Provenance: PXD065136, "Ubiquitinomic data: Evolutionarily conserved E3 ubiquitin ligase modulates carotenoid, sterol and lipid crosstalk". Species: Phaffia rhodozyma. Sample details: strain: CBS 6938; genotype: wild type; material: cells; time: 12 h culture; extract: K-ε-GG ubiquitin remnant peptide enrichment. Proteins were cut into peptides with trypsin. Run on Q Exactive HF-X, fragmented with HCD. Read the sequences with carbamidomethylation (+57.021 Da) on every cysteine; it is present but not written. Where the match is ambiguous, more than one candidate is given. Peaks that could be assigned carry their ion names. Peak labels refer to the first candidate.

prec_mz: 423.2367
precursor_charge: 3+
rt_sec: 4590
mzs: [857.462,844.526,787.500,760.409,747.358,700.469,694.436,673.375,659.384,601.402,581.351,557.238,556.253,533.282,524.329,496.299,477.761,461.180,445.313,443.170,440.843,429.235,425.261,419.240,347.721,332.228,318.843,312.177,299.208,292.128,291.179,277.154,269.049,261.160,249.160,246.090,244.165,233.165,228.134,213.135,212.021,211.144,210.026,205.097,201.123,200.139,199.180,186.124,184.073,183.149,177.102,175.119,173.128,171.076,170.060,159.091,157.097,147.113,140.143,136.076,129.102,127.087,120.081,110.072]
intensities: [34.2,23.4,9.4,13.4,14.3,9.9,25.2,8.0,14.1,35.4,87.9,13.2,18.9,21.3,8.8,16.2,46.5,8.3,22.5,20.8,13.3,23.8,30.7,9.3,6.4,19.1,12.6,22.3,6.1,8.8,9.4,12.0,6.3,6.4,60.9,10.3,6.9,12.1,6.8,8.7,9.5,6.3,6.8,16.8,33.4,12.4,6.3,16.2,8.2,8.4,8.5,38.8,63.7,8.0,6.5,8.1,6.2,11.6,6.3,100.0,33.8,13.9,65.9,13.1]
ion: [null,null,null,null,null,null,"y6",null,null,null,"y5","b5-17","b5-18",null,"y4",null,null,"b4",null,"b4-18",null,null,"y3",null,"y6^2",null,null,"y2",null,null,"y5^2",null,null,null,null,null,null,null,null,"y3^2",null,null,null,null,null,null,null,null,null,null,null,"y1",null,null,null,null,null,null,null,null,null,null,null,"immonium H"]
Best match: QSMNILGVIHR
Confidence: almost certain
Modified residues: none; Chemical formula: C54H94N18O15S; Calculated mass: 1266.6867 Da; Precursor error: +1.3 ppm; Explained intensity: 25%; Backbone bonds with an ion: 7 of 10; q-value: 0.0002; Protein: Alpha-1,4 glucan phosphorylase (A0A0F7ST63); Location: 631-641; Species: Phaffia rhodozyma; Residues the ladder does not order: Q1-N4